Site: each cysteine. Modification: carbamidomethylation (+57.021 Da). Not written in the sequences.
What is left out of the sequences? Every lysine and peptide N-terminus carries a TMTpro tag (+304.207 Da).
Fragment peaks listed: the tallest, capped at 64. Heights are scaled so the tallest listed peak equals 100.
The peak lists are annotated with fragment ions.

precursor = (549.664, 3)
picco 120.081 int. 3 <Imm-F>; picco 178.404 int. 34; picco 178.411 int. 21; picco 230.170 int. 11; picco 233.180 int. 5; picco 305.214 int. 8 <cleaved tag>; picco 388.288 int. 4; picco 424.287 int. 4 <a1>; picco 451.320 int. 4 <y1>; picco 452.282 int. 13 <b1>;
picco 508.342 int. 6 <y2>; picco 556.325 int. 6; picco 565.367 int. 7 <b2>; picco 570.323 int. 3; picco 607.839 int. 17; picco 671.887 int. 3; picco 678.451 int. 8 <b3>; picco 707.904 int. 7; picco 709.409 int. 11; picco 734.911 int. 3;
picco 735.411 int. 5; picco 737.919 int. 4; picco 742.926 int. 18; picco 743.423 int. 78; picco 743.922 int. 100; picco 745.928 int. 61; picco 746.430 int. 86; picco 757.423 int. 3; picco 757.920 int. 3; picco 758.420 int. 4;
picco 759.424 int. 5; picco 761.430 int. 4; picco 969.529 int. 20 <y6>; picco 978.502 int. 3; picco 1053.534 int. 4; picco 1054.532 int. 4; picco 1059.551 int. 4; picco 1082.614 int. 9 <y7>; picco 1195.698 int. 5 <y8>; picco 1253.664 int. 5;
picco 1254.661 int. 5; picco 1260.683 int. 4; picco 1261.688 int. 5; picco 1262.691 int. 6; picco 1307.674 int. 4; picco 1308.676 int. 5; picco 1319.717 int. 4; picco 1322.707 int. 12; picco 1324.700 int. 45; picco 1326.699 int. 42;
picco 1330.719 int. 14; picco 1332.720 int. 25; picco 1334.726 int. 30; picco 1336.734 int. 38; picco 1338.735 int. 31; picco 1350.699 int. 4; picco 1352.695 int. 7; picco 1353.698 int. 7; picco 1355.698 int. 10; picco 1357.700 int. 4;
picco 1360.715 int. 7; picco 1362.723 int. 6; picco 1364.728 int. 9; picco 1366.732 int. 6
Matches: {"FILPVNEGK with a sodium ion in place of a proton (+21.982 Da) (unlocalised)": "35%"}
Precursor neutral mass: 1645.970 Da

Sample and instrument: Species: Homo sapiens. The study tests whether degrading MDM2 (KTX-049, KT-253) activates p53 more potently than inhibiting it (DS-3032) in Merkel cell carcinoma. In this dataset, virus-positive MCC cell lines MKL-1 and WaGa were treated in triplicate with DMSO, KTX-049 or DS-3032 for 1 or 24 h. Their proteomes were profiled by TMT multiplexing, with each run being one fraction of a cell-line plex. Enzymatic digestion was performed using trypsin. The spectra come from Orbitrap Fusion Lumos, and fragmentation was by HCD.